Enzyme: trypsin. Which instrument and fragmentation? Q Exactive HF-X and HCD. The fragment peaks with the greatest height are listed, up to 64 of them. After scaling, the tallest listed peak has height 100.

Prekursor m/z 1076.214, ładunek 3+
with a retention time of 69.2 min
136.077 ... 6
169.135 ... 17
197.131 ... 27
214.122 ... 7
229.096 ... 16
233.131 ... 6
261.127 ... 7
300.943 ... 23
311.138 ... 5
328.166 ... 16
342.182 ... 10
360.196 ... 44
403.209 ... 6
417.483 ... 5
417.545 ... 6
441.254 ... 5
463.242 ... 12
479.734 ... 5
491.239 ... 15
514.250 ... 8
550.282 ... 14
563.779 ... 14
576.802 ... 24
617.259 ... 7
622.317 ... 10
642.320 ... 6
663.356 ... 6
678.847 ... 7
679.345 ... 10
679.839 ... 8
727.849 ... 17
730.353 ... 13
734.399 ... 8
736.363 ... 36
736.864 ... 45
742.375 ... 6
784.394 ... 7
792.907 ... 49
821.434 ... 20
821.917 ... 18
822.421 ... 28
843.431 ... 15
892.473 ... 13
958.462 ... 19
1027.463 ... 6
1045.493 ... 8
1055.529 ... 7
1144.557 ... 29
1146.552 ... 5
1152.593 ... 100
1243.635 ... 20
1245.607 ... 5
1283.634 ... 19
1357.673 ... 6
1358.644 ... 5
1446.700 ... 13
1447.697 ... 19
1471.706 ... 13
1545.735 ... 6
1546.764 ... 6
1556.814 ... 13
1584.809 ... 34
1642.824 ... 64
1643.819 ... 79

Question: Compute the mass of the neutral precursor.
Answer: Using (m/z − 1.00728) × 3, the mass is 3225.620 Da.

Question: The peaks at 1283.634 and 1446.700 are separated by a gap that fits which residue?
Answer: The difference is 163.066, which corresponds to tyrosine (Y), residue mass 163.063.

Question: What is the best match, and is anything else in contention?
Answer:
* DRESEILDSVVNNIPVYMPYASALFNNR	secure

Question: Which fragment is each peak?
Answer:
403.209: y3 +NNR
550.282: y4 +F
734.399: y6 +AL
821.434: y7 +S
892.473: y8 +A
1055.529: y9 +Y
1152.593: y10 +P
576.802: y10++
1283.634: y11 +M
642.320: y11++
1446.700: y12 +Y
1642.824: y14 +PV
821.917: y14++
617.259: b5
730.353: b6 +I
843.431: b7 +L
958.462: b8 +D
479.734: b8++
1045.493: b9 +S
1144.557: b10 +V
1243.635: b11 +V
622.317: b11++
1357.673: b12 +N
679.345: b12++
1471.706: b13 +N
736.363: b13++
1584.809: b14 +I
792.907: b14++
514.250: b9-H2O++
563.779: b10-H2O++
727.849: b13-NH3++
784.394: b14-NH3++
1556.814: a14
169.135: internal PV-CO
197.131: internal PV
214.122: internal VN
229.096: internal NN
233.131: internal PY-CO
261.127: internal PY
328.166: internal VNN
342.182: internal NNI
360.196: internal PVY
441.254: internal VNNI
491.239: internal PVYM
136.077: Y immonium
736.864: b13++ isotope
822.421: y14++ isotope
1447.697: y12 isotope
1643.819: y14 isotope

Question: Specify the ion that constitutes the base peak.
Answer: What appears at m/z 1152.593 is y10, namely the last 10 residues (PYASALFNNR), charge 1+.